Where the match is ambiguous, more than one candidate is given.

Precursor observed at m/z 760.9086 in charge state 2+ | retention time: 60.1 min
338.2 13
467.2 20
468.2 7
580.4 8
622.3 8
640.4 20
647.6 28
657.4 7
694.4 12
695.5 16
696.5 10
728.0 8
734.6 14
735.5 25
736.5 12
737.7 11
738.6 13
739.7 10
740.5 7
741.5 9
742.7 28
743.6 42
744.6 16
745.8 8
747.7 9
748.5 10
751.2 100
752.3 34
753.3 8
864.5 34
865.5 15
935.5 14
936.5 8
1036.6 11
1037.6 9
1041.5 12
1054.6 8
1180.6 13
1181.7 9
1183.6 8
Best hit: LNLGSTALGNIEYR [0.99]
PTMs: none
Monoisotopic mass: 1519.7995 Da
Error: +2.1 ppm
Share of listed intensity explained: 53%
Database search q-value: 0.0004
Annotation:
  338.2 y2
  467.2 y3 or b5-18
  580.4 y4
  640.4 b7-17
  647.6 y12(2+)
  657.4 b7
  694.4 y5
  695.5 y13-18(2+)
  751.2 y6
  864.5 y7
  865.5 y7 13C
  935.5 y8
  936.5 y8 13C
  1036.6 y9
  1054.6 b11
  1180.6 y11
  1181.7 y11 13C
  1183.6 b12

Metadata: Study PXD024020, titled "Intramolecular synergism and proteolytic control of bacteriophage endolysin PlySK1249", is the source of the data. Species listed for the study: Streptococcus agalactiae FSL S3-026 and Streptococcus dysgalactiae subsp. equisimilis SK1249. Peptidoglycan digests were filtered (5 kDa) and C18-desalted; gel bands and FASP-digested fractions were trypsin-digested. Nano-LC C18 reversed phase, data-dependent HCD on Q Exactive Plus or Orbitrap Fusion. Cleaved with trypsin. Expect fragment mass errors of up to 0.5 m/z.